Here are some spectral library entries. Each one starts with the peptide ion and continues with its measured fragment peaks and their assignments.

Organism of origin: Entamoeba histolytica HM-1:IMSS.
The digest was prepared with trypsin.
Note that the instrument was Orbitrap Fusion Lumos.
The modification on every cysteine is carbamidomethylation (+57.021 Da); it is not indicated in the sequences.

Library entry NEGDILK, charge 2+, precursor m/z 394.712
pico 84.044 intens. 1659 "immonium E-H2O"
pico 84.081 intens. 3965 "immonium K-NH3"
pico 86.096 intens. 10000 "immonium L/I"
pico 87.055 intens. 2759 "a(1)"
pico 88.039 intens. 1578 "immonium D"
pico 102.055 intens. 2238 "immonium E"
pico 110.071 intens. 602
pico 113.071 intens. 540
pico 120.081 intens. 2424
pico 129.066 intens. 485
pico 129.102 intens. 4299 "y(1)-H2O"
pico 130.086 intens. 3696 "y(1)-NH3"
pico 131.082 intens. 762
pico 136.076 intens. 4041
pico 147.113 intens. 6582 "y(1)"
pico 157.061 intens. 398
pico 158.092 intens. 437
pico 159.076 intens. 545
pico 175.108 intens. 468
pico 175.119 intens. 2113
pico 181.060 intens. 608
pico 183.149 intens. 785
pico 185.055 intens. 591
pico 197.129 intens. 1107
pico 199.071 intens. 1075
pico 215.140 intens. 707
pico 216.098 intens. 2111 "a(2)"
pico 221.144 intens. 1361
pico 226.082 intens. 712 "b(2)-H2O"
pico 244.092 intens. 687 "b(2)"
pico 244.213 intens. 5693
pico 249.051 intens. 570
pico 249.160 intens. 667
pico 260.197 intens. 4402 "y(2)"
pico 267.061 intens. 537
pico 270.192 intens. 396
pico 286.139 intens. 1338 "internal GDI"
pico 300.203 intens. 2104
pico 312.083 intens. 407
pico 316.708 intens. 726
pico 338.182 intens. 1537
pico 340.077 intens. 541
pico 342.682 intens. 975
pico 343.718 intens. 407
pico 347.674 intens. 687
pico 367.281 intens. 473
pico 368.680 intens. 420
pico 373.281 intens. 1305 "y(3)"
pico 377.685 intens. 2322
pico 382.088 intens. 590
pico 397.292 intens. 493
pico 407.157 intens. 410
pico 425.167 intens. 1227
pico 452.236 intens. 406
pico 467.176 intens. 549
pico 488.312 intens. 579 "y(4)"
pico 495.172 intens. 1009
pico 545.329 intens. 2983 "y(5)"
pico 576.292 intens. 486
pico 577.294 intens. 991
pico 585.362 intens. 404
pico 674.374 intens. 1016 "y(6)"
pico 684.356 intens. 468
pico 690.378 intens. 1575
Confidence: 95%